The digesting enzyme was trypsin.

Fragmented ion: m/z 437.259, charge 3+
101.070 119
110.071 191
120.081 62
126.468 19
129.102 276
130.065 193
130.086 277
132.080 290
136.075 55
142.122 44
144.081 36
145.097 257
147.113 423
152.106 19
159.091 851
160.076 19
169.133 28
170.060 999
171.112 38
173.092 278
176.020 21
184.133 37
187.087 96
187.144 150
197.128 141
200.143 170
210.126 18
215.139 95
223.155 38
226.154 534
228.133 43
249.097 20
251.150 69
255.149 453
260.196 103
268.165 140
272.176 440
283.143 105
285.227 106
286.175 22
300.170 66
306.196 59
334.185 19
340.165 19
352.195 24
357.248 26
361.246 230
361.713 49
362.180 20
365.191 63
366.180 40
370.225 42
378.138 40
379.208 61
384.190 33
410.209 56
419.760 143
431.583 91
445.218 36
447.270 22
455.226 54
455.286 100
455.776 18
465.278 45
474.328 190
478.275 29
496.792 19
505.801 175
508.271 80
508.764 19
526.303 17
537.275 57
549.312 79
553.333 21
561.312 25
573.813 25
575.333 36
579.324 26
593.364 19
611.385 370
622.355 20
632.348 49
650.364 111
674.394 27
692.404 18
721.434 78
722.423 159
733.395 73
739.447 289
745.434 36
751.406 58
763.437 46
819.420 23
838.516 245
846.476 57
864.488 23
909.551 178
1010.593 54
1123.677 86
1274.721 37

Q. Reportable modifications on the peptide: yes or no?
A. Modifications to report: none.

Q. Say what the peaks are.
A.
y1: 147.113
y2: 260.196
y3: 361.246
y4: 474.328
y5: 611.385
y5(2+): 306.196
y6: 739.447
y6(2+): 370.225
y7: 838.516
y7(2+): 419.760
y8: 909.551
y9: 1010.593
y9(2+): 505.801
y10: 1123.677
b2: 300.170
y1-H2O: 129.102
y1-NH3: 130.086
y6-H2O: 721.434
y6-NH3: 722.423
y6-NH3(2+): 361.713
y9-H2O(2+): 496.792
y10-H2O(2+): 553.333
b7-NH3: 819.420
b7-NH3(2+): 410.209
b10-NH3(2+): 573.813
a2: 272.176
p-NH3(3+): 431.583
int(TA-CO): 145.097
int(AV): 171.112
int(TA): 173.092
int(LT-CO): 187.144
int(LT-H2O): 197.128
int(LT): 215.139
int(HI-CO): 223.155
int(VQ): 228.133
int(HI): 251.150
int(LTA-H2O): 268.165
int(LTA): 286.175
int(HIT-H2O): 334.185
int(HIT): 352.195
int(VQH): 365.191
int(QHI): 379.208
int(HITI): 465.278
int(VQHI): 478.275
immonium Q: 101.070
immonium H: 110.071
immonium W: 159.091

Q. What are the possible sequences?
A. WLTAVQHITIK, confident